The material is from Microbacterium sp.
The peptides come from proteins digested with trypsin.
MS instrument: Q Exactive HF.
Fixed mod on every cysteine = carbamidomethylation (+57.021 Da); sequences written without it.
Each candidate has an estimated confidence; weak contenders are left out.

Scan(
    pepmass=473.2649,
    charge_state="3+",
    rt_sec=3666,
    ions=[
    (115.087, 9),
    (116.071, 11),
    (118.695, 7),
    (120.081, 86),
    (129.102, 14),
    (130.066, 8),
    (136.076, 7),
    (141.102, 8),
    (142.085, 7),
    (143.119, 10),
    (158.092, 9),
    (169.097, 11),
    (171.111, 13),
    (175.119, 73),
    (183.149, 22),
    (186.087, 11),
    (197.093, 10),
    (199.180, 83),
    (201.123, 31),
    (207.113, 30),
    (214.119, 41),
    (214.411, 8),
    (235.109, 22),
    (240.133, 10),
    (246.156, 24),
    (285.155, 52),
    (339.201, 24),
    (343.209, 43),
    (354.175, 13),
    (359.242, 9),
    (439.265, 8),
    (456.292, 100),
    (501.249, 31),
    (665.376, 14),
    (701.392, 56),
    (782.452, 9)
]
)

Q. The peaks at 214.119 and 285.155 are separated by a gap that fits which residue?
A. The spacing comes out at 71.036. That corresponds to alanine (A), residue mass 71.037.

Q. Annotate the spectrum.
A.
456.292,y4
120.081,imm. F
175.119,y1
701.392,y7
285.155,b3
214.119,b2
207.113,internal SF-28
246.156,y2
235.109,internal SF
171.111,internal AV
186.087,internal NA
143.119,internal AV-28
197.093,b2-17
782.452,y8-18
359.242,y3
158.092,y1-17
439.265,y4-17

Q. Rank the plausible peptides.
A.
1) VNAVSFVGSTPIAR | 99%

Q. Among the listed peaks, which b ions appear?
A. b2 and b3.

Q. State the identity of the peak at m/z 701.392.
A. Peak at m/z 701.392, assigned y7: the last 7 residues (GSTPIAR), charge 1+.

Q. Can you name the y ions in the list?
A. y1, y2, y3, y4 and y7.